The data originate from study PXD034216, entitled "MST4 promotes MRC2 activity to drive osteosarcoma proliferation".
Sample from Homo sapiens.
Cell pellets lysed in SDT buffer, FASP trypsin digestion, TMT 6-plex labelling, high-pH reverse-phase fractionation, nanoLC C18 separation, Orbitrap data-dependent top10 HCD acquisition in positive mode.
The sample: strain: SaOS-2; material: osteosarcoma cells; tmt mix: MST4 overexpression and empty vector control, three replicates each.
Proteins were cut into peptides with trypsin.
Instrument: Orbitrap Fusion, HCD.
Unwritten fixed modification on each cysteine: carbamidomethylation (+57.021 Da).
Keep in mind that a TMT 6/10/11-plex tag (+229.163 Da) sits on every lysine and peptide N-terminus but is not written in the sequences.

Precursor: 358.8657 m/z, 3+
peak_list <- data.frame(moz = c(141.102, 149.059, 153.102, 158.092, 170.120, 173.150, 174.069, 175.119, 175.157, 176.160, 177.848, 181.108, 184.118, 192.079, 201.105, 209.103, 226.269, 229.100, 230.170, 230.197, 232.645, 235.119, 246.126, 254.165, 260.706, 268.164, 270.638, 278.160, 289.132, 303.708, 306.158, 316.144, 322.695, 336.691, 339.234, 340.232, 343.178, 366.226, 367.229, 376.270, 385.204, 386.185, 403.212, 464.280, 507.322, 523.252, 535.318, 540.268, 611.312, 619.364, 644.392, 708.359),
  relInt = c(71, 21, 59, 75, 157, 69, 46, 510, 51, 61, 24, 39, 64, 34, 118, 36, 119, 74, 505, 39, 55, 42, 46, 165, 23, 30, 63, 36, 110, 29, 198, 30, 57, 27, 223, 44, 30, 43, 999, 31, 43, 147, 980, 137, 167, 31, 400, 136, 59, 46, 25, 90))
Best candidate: HPAHPMR
Reliability: very strong
Molecular formula: C44[13C]4H76N15[15N]O10S
Intensity explained: 80%
Cleavages seen: 6 of 6
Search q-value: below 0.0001
Fragment annotation: 175.119 -> y_1, 306.158 -> y_2, 403.212 -> y_3, 540.268 -> y_4, 270.638 -> y_4(2+), 611.312 -> y_5, 708.359 -> y_6, 367.229 -> b_1, 184.118 -> b_1(2+), 464.280 -> b_2, 232.645 -> b_2(2+), 535.318 -> b_3, 268.164 -> b_3(2+), 336.691 -> b_4(2+), 158.092 -> y_1-17, 289.132 -> y_2-17, 385.204 -> y_3-18, 386.185 -> y_3-17, 523.252 -> y_4-17, 339.234 -> a_1, 507.322 -> a_3, 181.108 -> AH-28 internal, 201.105 -> PM-28 internal, 209.103 -> AH internal, 229.100 -> PM internal, 235.119 -> HP internal, 230.170 -> tag ion